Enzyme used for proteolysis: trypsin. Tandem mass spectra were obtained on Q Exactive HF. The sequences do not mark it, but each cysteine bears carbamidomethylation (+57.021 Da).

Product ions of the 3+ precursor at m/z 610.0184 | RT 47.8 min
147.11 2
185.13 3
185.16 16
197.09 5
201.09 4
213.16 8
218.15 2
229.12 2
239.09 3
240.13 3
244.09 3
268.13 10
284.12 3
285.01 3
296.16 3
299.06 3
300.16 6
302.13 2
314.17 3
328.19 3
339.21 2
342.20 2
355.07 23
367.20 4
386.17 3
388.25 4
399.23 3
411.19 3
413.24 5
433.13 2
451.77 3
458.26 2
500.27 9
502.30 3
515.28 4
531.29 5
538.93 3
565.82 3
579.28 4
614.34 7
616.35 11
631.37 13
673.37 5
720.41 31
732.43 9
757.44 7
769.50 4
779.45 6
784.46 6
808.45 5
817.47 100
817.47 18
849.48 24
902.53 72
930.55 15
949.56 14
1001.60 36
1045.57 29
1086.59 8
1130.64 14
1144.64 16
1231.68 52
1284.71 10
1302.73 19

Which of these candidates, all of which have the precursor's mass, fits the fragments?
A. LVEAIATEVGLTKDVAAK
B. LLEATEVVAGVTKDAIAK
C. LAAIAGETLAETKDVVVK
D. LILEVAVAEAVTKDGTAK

Option A: LVEAIATEVGLTKDVAAK.

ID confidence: confident, 99%
Interpreted peaks: 147.11 y1+, 185.13 internal-AI, 185.16 a2+, 201.09 internal-EA, 213.16 b2+, 218.15 y2+, 229.12 internal-VE, 284.12 internal-ATE-H2O, 296.16 internal-EAI-H2O, 300.16 internal-VEA, 302.13 internal-ATE, 314.17 internal-EAI, 342.20 b3+, 388.25 y4+, 413.24 b4+, 451.77 y9++, 458.26 internal-LTKD, 565.82 y11++, 614.34 y6-NH3+, 616.35 y12++, 631.37 y6+, 732.43 y7+, 808.45 y16++, 902.53 y9+, 1001.60 y10+, 1130.64 y11+, 1231.68 y12+, 1284.71 y13-H2O+, 1302.73 y13+
Probably mixed in: AAQDIALVDLPPTHPIR (3+), giving 386.17 b4+, 720.41 y6+, 817.47 y7+, 930.55 y8+, 1045.57 y9+, 1144.64 y10+